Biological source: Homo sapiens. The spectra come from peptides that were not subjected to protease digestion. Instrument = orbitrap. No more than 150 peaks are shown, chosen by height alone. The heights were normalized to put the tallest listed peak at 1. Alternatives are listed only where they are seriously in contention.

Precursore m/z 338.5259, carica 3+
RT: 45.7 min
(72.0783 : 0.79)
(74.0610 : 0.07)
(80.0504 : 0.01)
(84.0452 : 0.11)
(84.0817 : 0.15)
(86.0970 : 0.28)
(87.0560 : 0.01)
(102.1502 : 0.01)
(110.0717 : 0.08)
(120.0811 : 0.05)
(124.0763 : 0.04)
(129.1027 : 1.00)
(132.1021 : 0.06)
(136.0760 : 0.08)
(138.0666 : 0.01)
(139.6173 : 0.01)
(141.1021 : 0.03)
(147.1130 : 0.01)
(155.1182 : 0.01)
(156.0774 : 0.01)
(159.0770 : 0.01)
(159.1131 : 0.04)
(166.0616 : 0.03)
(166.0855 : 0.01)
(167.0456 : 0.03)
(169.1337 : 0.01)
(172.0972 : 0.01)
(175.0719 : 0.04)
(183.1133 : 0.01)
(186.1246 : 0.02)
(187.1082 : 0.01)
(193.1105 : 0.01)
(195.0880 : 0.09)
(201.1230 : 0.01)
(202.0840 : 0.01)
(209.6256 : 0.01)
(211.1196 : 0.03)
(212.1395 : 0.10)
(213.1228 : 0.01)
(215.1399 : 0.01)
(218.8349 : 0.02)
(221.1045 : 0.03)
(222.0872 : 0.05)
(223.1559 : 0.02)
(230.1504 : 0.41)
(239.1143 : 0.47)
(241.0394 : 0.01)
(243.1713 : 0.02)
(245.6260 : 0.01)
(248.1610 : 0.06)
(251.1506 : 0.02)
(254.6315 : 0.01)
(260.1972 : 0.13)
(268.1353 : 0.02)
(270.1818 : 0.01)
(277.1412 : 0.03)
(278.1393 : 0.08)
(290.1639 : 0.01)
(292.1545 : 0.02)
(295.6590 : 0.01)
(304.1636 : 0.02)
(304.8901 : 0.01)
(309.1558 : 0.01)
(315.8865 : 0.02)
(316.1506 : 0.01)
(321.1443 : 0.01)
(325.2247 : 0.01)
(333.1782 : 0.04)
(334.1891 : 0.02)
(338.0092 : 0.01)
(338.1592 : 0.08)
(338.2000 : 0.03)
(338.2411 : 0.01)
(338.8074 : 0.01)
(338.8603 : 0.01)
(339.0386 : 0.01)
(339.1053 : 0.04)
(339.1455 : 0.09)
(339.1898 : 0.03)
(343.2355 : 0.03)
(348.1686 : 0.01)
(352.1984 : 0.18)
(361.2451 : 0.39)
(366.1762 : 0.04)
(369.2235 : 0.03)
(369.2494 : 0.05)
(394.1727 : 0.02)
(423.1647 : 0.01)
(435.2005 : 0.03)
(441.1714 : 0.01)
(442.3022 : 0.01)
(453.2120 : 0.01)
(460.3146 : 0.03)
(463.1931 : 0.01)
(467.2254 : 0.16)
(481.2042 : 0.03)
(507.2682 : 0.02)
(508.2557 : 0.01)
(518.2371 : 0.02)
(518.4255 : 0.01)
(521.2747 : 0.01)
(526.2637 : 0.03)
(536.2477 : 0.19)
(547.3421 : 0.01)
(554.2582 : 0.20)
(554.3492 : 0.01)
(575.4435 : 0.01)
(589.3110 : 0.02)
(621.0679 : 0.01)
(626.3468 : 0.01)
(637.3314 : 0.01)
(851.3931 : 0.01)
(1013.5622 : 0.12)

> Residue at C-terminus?
That is leucine or isoleucine (L/I).

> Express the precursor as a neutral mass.
Neutral mass: 1012.556 Da; formula: (m/z − 1.00728) × 3.

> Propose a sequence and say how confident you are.
- THLDSVTKI (0.99)

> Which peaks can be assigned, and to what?
a1 = 74.0610, K-NH3 immonium = 84.0817, L/I immonium = 86.0970, H immonium = 110.0717, y1 = 132.1021, int SV-CO = 159.1131, int VT-H2O = 183.1133, int SV = 187.1082, int VT = 201.1230, a2 = 211.1196, int TK-H2O = 212.1395, b2-H2O = 221.1045, int HL-CO = 223.1559, int TK = 230.1504, b2 = 239.1143, y2-NH3 = 243.1713, int HL = 251.1506, y2 = 260.1972, int LDS = 316.1506, b3-H2O = 334.1891, y3-H2O = 343.2355, b3 = 352.1984, y3 = 361.2451, int HLD = 366.1762, y4-H2O = 442.3022, int HLDS = 453.2120, y4 = 460.3146, b4 = 467.2254, a5 = 526.2637, b5-H2O = 536.2477, y5 = 547.3421, b5 = 554.2582, precursor = 1013.5622

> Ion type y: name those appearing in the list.
y1, y2, y3, y4 and y5.

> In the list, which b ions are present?
b2, b3, b4 and b5.

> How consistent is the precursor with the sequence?
By calculation the m/z is 338.5257, which means an error of +0.6 ppm.

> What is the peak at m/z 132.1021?
You are looking at y1 at m/z 132.1021, which corresponds to the last residue (I), charge 1+.